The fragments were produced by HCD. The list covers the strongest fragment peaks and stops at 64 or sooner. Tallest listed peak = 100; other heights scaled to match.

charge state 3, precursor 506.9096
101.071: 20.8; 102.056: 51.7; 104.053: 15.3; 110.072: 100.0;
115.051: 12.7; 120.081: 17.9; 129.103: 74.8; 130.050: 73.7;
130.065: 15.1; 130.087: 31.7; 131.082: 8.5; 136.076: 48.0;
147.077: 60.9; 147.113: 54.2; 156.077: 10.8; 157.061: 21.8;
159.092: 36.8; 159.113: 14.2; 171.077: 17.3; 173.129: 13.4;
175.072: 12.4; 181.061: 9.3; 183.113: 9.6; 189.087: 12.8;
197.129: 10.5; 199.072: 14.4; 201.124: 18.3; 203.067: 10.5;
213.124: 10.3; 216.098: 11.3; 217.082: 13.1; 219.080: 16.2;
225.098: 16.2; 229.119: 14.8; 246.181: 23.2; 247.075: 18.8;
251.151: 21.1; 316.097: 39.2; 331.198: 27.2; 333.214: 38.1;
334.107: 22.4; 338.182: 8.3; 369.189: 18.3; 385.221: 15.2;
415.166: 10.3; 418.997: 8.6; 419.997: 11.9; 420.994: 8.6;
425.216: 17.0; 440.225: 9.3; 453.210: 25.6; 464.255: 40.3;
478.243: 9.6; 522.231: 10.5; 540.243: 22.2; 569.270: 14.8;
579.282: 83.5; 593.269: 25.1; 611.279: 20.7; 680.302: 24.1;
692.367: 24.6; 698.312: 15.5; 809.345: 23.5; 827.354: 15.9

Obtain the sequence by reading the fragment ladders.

The precursor has m/z 506.9096 and charge 3+, which gives a neutral mass of 1517.707 Da.

y series, reading in from the C-terminus, initial value water plus a proton (19.018):
y1 147.113: +128.095 = K
y2 246.181: +99.068 = V
y3 333.214: +87.033 = S
y4 464.255: +131.041 = M
y5 579.282: +115.027 = D
y6 692.367: +113.085 = L/I
Last y ion to MH+: 826.35 = a stretch of undetermined residues

From the N-terminus, the b series, with one proton (1.007) as its origin:
b2 203.067: +202.060 = a mass that would fit A + M, or D + S
b4 453.210: +250.143 = a mass that would fit H + L/I
b5 540.243: +87.033 = S
b6 611.279: +71.036 = A
b7 698.312: +87.033 = S
b8 827.354: +129.042 = E

Sequence with mass gaps: [gap 202.060][gap 250.143]SASELDMSVK. Mass does not tell L from I, so L stands for either.

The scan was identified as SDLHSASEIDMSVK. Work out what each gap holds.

202.060 = SD (calculated 202.059)
250.143 = LH (calculated 250.143)
Calculated mass 1517.703 Da; observed 1517.707 Da.

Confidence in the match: 0.99
Peak identities: 110.07 imm. H, 579.28 y5, 129.10 y1-18, 147.11 y1, 102.06 imm. E, 464.26 y4, 316.10 int(DMS-18), 333.21 y3, 130.09 y1-17, 453.21 b4, 593.27 b6-18, 692.37 y6, 680.30 b7-18, 809.35 b8-18, 246.18 y2, 334.11 int(DMS), 540.24 b5, 251.15 int(LH), 611.28 b6, 247.08 int(DM), 201.12 int(DL-28), 425.22 a4, 219.08 int(MS), 225.10 int(HS), 827.35 b8, 698.31 b7, 104.05 imm. M, 229.12 int(DL), 199.07 int(SE-18), 217.08 int(SE), 189.09 int(SE-28), 175.07 a2, 203.07 b2, 522.23 b5-18, 338.18 int(LHS)